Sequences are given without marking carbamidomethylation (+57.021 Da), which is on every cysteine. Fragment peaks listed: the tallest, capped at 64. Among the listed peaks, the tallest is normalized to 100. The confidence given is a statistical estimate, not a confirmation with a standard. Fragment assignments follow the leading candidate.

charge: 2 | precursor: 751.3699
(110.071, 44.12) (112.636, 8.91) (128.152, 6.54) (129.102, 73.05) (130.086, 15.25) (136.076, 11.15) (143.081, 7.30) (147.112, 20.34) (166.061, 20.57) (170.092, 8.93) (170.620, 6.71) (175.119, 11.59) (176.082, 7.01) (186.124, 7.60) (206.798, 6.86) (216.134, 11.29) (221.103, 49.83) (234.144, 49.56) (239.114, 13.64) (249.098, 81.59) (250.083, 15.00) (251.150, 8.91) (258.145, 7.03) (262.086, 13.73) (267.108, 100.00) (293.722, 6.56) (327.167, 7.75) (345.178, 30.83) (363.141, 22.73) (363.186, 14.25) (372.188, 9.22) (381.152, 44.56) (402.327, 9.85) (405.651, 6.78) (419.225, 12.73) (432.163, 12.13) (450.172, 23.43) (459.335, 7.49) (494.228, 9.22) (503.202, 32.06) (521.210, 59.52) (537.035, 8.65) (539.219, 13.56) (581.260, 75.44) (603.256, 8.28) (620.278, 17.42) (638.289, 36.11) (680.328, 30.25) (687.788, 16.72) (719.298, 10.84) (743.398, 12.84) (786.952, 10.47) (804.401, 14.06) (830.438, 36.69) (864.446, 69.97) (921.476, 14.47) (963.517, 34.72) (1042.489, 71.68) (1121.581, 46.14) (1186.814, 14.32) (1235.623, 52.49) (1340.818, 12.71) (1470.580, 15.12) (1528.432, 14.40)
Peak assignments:
- 147.112: y1 +K
- 234.144: y2 +S
- 363.186: y3 +E
- 494.228: y4 +M
- 581.260: y5 +S
- 680.328: y6 +V
- 864.446: y8 +IA
- 963.517: y9 +V
- 1121.581: y11 +SA
- 1235.623: y12 +N
- 267.108: b2 +EH
- 381.152: b3 +N
- 539.219: b5 +SA
- 638.289: b6 +V
- 921.476: b9 +IAV
- 129.102: y1-H2O
- 130.086: y1-NH3
- 216.134: y2-H2O
- 345.178: y3-H2O
- 249.098: b2-H2O
- 363.141: b3-H2O
- 450.172: b4-H2O
- 521.210: b5-H2O
- 620.278: b6-H2O
- 804.401: b8-H2O
- 239.114: a2
- 258.145: internal SAV
- 372.188: internal NSAV
- 110.071: H immonium
Top candidate: EHNSAVIAVSMESK [confident, 99%]
Molecular formula: C62H104N18O23S | Matched intensity: 67% | Bonds covered: 10 of 13 | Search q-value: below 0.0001 | Neutral mass: 1500.725 Da

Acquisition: Organism(s): Schistosoma mansoni. The sample: material: esophageal fragment; time: adult, 45 days after mouse infection. Proteins were digested with trypsin.